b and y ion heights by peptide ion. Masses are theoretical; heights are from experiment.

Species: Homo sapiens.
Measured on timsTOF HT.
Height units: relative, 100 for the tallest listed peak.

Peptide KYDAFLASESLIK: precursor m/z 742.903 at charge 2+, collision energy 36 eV
260.197(61) [y2]
292.166(47) [b2]
373.281(58) [y3]
407.193(68) [b3]
460.313(57) [y4]
478.230(100) [b4]
589.356(57) [y5]
625.298(38) [b5]
676.388(20) [y6]
738.382(21) [b6]
747.425(29) [y7]
809.419(23) [b7]
860.509(26) [y8]
1007.577(43) [y9]
1025.494(36) [b9]
1112.526(15) [b10]
1193.641(97) [y11]
1225.610(27) [b11]
1338.694(36) [b12]
1356.705(31) [y12]

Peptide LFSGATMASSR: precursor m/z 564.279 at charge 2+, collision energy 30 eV
261.160(30) [b2]
348.192(44) [b3]
405.213(33) [b4]
420.220(43) [y4]
476.250(32) [b5]
551.261(55) [y5]
652.308(53) [y6]
708.339(30) [b7]
723.345(58) [y7]
780.367(81) [y8]
867.399(100) [y9]
1014.467(40) [y10]

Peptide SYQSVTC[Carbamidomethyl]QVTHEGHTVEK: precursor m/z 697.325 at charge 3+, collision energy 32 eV
251.103(59) [b2]
379.161(35) [b3]
466.193(19) [b4]
519.254(17) [y9++]
568.788(48) [y10++]
613.330(40) [y5]
670.352(21) [y6]
712.833(52) [y12++]
763.357(33) [y13++]
812.891(26) [y14++]
856.407(67) [y15++]
907.910(62) [b16++]
920.436(100) [y16++]
936.453(23) [y8]
1037.501(32) [y9]

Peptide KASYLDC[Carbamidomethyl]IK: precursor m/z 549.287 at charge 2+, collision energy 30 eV
420.228(27) [y3]
648.339(34) [y5]
678.346(100) [b6]
811.402(45) [y6]
838.376(50) [b7]
898.434(27) [y7]
951.460(17) [b8]
969.471(49) [y8]

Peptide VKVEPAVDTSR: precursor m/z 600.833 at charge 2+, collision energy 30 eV
363.199(91) [y3]
456.282(56) [b4]
577.294(33) [y5]
648.331(69) [y6]
723.440(61) [b7]
745.384(59) [y7]
838.467(100) [b8]
874.427(59) [y8]

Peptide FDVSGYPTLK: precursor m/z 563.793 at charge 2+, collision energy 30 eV
263.103(71) [b2]
362.171(86) [b3]
458.297(100) [y4]
506.225(45) [b5]
669.288(31) [b6]
678.382(42) [y6]
765.414(23) [y7]
864.483(69) [y8]
979.509(35) [y9]

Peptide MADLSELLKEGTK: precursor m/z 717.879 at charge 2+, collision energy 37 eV
318.112(100) [b3]
434.225(57) [y4]
518.228(30) [b5]
562.320(19) [y5]
647.271(17) [b6]
675.404(28) [y6]
760.355(15) [b7]
788.488(28) [y7]
917.530(12) [y8]
1004.562(15) [y9]
1117.646(11) [y10]
1130.576(24) [b10]
1288.645(9) [b12]
1303.710(10) [y12]

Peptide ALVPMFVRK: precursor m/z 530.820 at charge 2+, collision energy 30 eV
284.197(66) [b3]
381.250(95) [b4]
549.351(100) [y4]
777.444(73) [y6]
876.512(39) [y7]

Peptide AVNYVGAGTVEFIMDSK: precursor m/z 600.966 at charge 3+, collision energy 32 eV
448.219(31) [b4]
480.212(45) [y4]
547.287(100) [b5]
593.296(33) [y5]
604.309(22) [b6]
732.367(23) [b8]
740.365(64) [y6]
869.407(61) [y7]
968.476(89) [y8]

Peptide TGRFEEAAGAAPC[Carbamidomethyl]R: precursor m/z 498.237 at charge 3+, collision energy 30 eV
315.178(14) [b3]
335.150(90) [y2]
387.190(62) [y8++]
432.202(100) [y3]
460.217(62) [b9++]
503.239(78) [y4]
574.277(91) [y5]
591.289(50) [b5]
631.298(47) [y6]
720.331(46) [b6]
773.372(80) [y8]
791.368(45) [b7]
862.405(13) [b8]
919.427(44) [b9]
990.464(43) [b10]

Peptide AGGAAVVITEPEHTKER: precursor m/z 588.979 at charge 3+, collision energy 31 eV
427.230(65) [b6]
448.733(35) [y7++]
533.304(60) [y4]
563.778(65) [y9++]
620.320(48) [y10++]
669.854(90) [y11++]
719.388(45) [y12++]
754.907(100) [y13++]
818.936(43) [y15++]
847.447(78) [y16++]
896.458(62) [y7]
1025.501(42) [y8]
1126.549(40) [y9]

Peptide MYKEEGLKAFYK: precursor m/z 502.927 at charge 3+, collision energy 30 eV
295.111(71) [b2]
310.176(63) [y2]
328.692(93) [y5++]
457.245(66) [y3]
525.768(81) [b9++]
528.282(23) [y4]
552.249(100) [b4]
606.835(85) [y10++]
656.377(67) [y5]
681.291(32) [b5]
688.366(64) [y11++]
851.397(35) [b7]
955.525(22) [y8]
1084.567(55) [y9]

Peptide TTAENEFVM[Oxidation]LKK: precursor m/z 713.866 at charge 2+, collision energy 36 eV
781.464(100) [y6]
793.336(82) [b7]
910.507(92) [y7]
1024.550(49) [y8]
1224.629(92) [y10]

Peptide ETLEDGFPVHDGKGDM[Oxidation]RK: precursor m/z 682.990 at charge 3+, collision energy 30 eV
344.182(14) [b3]
450.249(100) [y3]
530.254(31) [y9++]
628.314(50) [y11++]
701.848(47) [y12++]
730.359(36) [y13++]
787.873(37) [y14++]
807.414(36) [y7]
852.394(70) [y15++]
908.936(35) [y16++]